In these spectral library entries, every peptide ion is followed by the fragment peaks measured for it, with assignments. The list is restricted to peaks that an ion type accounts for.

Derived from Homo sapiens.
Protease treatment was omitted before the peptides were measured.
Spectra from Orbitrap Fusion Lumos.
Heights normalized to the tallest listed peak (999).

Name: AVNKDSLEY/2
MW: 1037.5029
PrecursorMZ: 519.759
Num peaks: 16
102.055 94 imm E
136.076 349 imm Y
143.118 602 a2
171.113 248 b2
182.081 873 y1
293.112 407 y2-H2O
445.194 76 int DSLE
528.277 78 b5
615.309 140 b6
700.399 103 a7
710.381 124 b7-H2O
728.394 459 b7
754.364 101 y6
850.391 94 y7-H2O
857.434 486 b8
868.404 999 y7
Conf.: 0.99

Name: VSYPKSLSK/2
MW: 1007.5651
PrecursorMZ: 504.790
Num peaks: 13
129.102 516 y1-H2O
130.086 50 y1-NH3
136.076 331 imm Y
147.113 97 y1
159.113 102 a2
187.107 118 b2
226.155 82 int PK
332.160 96 b3-H2O
513.301 61 int PKSLS
641.398 73 y6-H2O
659.408 999 y6
822.471 663 y7
909.502 800 y8
Conf.: 0.99

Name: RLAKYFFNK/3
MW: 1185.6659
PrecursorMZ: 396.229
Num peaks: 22
120.081 628 imm F
129.102 999 y1-H2O
130.086 110 y1-NH3
136.076 715 imm Y
147.112 174 y1
244.128 122 y2-NH3
261.155 367 y2
267.148 147 int FF-CO
270.191 136 b2
295.143 82 int FF
313.235 275 a3
341.228 333 b3
390.231 79 b6^2
408.223 369 y3
409.186 87 int FFN
452.297 155 b4-NH3
469.323 829 b4
555.289 493 y4
604.389 595 a5
614.376 398 b5-H2O
632.386 399 b5
718.356 202 y5
Conf.: 0.99